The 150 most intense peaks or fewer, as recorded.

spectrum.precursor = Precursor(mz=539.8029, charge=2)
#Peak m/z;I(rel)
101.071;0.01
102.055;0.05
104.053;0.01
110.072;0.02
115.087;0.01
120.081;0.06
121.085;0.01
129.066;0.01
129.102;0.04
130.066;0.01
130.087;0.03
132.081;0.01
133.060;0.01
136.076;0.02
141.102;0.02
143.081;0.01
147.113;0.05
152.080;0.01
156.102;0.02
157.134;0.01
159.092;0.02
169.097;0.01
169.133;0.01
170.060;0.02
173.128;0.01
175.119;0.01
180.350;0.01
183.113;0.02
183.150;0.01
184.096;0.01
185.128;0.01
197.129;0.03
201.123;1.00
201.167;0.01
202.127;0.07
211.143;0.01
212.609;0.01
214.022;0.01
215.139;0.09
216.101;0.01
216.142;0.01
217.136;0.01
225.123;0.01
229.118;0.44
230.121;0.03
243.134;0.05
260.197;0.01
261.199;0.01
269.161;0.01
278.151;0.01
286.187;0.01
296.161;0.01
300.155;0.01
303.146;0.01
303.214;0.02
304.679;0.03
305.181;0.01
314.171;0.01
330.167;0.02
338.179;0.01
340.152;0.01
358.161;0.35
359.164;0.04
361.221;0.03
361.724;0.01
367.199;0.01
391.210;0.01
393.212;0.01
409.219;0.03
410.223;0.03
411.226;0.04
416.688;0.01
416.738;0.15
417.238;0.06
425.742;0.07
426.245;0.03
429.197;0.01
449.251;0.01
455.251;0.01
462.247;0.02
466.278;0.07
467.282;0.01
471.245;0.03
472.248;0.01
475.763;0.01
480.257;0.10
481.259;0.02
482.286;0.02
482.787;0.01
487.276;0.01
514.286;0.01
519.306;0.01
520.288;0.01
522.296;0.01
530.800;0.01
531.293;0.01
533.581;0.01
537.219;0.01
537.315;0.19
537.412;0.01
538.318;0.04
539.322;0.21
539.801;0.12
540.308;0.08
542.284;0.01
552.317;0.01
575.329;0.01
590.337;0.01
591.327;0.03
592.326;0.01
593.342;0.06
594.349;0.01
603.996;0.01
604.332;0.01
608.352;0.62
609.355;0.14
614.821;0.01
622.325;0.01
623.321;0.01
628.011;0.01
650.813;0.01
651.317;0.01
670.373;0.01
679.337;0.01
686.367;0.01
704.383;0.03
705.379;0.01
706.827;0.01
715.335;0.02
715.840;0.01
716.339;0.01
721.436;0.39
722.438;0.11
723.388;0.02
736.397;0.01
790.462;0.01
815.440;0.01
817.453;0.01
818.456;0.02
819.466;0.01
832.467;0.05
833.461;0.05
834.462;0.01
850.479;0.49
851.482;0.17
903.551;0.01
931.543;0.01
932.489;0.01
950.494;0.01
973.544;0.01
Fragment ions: 147.113 = y1, 303.214 = y2, 466.278 = y3, 537.315 = y4, 269.161 = y4++, 608.352 = y5, 304.679 = y5++, 721.436 = y6, 361.221 = y6++, 850.479 = y7, 425.742 = y7++, 482.286 = y8++, 229.118 = b2, 358.161 = b3, 471.245 = b4, 542.284 = b5, 932.489 = b8, 129.102 = y1-H2O, 130.087 = y1-NH3, 286.187 = y2-NH3, 449.251 = y3-NH3, 519.306 = y4-H2O, 520.288 = y4-NH3, 591.327 = y5-NH3, 832.467 = y7-H2O, 416.738 = y7-H2O++, 340.152 = b3-H2O, 201.123 = a2, 330.167 = a3, 514.286 = a5, 539.801 = precursor++, 115.087 = int AA-CO, 143.081 = int AA, 157.134 = int IA-CO, 185.128 = int IA, 215.139 = int IE-CO, 225.123 = int IE-H2O, 243.134 = int IE, 296.161 = int EIA-H2O, 314.171 = int EIA, 391.210 = int AYR, 462.247 = int AAYR, 102.055 = immonium E, 136.076 = immonium Y, 202.127 = a2 isotope, 216.142 = int IE-CO isotope, 230.121 = b2 isotope, 305.181 = y5++ isotope, 359.164 = b3 isotope, 361.724 = y6++ isotope, 417.238 = y7-H2O++ isotope, 426.245 = y7++ isotope, 467.282 = y3 isotope, 472.248 = b4 isotope, 482.787 = y8++ isotope, 538.318 = y4 isotope, 592.326 = y5-NH3 isotope, 609.355 = y5 isotope, 722.438 = y6 isotope, 851.482 = y7 isotope
Peptide: DIEIAAYRK
Confidence in the match: highly likely
Modified residues: none
Theoretical neutral mass: 1077.5819 Da
Error: +8.7 ppm
Explained intensity: 79%
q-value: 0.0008

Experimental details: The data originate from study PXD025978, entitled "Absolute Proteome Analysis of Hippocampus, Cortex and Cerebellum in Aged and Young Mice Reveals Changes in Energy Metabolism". This sample is of Mus musculus origin. Digestion of the proteins employed trypsin. The peptide ions were fragmented by HCD; the mass spectrometer was Q Exactive HF.